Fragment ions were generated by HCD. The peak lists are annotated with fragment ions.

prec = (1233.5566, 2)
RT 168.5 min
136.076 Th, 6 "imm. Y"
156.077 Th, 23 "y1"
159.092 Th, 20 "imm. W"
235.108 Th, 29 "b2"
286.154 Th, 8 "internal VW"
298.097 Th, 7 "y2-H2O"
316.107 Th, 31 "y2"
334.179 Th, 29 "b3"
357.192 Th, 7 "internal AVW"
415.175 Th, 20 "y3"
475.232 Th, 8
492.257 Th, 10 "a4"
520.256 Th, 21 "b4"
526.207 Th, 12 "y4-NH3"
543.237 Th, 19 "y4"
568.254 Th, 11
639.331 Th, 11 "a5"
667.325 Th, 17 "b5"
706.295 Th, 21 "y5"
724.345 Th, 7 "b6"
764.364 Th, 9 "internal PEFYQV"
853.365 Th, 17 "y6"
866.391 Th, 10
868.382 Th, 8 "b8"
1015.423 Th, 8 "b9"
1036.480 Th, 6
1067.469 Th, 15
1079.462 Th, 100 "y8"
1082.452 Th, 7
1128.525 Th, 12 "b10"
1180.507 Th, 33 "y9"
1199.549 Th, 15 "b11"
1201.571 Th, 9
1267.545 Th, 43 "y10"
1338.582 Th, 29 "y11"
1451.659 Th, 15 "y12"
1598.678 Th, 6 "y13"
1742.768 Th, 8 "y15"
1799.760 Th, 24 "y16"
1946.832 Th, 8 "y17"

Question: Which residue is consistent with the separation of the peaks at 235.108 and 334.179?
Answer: The residue mass of valine (V) is 99.068, which matches the gap of 99.071.

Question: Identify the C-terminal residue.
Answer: That is histidine (H).

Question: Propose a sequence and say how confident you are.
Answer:
#1 YAVWFGGSM(+15.99)LASTPEFYQVC(+57.02)H	0.99

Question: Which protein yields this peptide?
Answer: Actin-related protein 3 (ACTR3, P61158), residues 375 to 395.